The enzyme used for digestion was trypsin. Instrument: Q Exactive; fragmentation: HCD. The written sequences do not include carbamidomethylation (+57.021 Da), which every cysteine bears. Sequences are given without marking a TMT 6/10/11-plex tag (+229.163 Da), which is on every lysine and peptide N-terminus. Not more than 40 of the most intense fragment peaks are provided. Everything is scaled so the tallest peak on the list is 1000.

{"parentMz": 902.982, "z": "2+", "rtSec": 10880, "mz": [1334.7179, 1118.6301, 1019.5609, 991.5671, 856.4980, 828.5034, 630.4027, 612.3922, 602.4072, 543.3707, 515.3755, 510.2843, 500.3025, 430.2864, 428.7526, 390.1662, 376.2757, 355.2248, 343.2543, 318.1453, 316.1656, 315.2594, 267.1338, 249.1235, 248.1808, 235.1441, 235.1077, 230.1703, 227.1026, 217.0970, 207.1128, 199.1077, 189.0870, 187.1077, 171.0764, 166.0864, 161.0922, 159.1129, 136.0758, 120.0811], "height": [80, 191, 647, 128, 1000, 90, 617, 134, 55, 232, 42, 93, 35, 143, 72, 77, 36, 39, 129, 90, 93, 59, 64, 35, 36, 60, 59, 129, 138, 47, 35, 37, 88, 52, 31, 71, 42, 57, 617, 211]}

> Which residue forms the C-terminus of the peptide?
Residue: phenylalanine (F).

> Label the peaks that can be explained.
[(166.0864, "y1"), (267.1338, "y2"), (343.2543, "b1"), (430.2864, "b2"), (543.3707, "b3"), (630.4027, "b4"), (856.4980, "b6"), (1019.5609, "b7"), (1118.6301, "b8"), (249.1235, "y2-H2O"), (612.3922, "b4-H2O"), (1334.7179, "b10-H2O"), (315.2594, "a1"), (515.3755, "a3"), (602.4072, "a4"), (828.5034, "a6"), (991.5671, "a7"), (159.1129, "int(SV-CO)"), (161.0922, "int(ST-CO)"), (171.0764, "int(ST-H2O)"), (187.1077, "int(SV)"), (189.0870, "int(ST)"), (199.1077, "int(PE-CO)"), (207.1128, "int(FS-CO)"), (217.0970, "int(FS-H2O)"), (227.1026, "int(PE)"), (235.1077, "int(FS)"), (390.1662, "int(PEY)"), (120.0811, "immonium F"), (136.0758, "immonium Y"), (230.1703, "tag ion")]

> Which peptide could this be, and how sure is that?
ISLSPEYVFSVSTF
Confidence: 0.99

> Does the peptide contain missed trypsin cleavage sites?
Missed cleavages: none.

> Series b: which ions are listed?
b1, b2, b3, b4, b6, b7 and b8.

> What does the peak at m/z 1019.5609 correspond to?
The ion at m/z 1019.5609 is b7, corresponding to the first 7 residues (ISLSPEY), charge 1+.